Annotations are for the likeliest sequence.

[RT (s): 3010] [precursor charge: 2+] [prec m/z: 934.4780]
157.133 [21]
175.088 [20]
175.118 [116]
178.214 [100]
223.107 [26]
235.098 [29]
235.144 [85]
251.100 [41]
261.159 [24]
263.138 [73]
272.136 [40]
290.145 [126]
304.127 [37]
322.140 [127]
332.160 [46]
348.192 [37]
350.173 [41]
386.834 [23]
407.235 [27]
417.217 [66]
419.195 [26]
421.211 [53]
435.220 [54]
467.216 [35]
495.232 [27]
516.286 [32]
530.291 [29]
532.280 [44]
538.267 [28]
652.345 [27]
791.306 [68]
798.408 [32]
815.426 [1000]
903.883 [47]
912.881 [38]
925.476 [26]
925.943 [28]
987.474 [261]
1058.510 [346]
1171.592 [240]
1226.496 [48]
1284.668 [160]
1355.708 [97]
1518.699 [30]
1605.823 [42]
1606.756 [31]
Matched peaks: y1 = 175.118, internal-SY-CO = 223.107, a2 = 235.144, internal-SY = 251.100, b2 = 263.138, y2-H2O = 272.136, y2 = 290.145, internal-SYA-H2O = 304.127, internal-SYA = 322.140, b3-H2O = 332.160, internal-YAL = 348.192, b3 = 350.173, y3 = 419.195, internal-VSYA = 421.211, internal-SYAL = 435.220, b4-H2O = 495.232, y4 = 532.280, y7-NH3 = 798.408, y7 = 815.426, prec-H2O++ = 925.476, y9 = 987.474, y10 = 1058.510, y11 = 1171.592, y12 = 1284.668, y13 = 1355.708, y15 = 1605.823
Plausible peptides:
1. YVSYALLAGDPSVLEDR (0.99)
Theoretical neutral mass: 1866.9363 Da
Bonds covered: 12 of 16
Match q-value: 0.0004
Observed mass: 1866.941 Da

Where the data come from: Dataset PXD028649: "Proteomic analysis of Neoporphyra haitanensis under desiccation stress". Species sampled: Pyropia haitanensis. Sample details: material: thalli; treatment: desiccation to 5% relative water content. Digestion was done with trypsin. Which instrument and fragmentation? Orbitrap Fusion Lumos and HCD.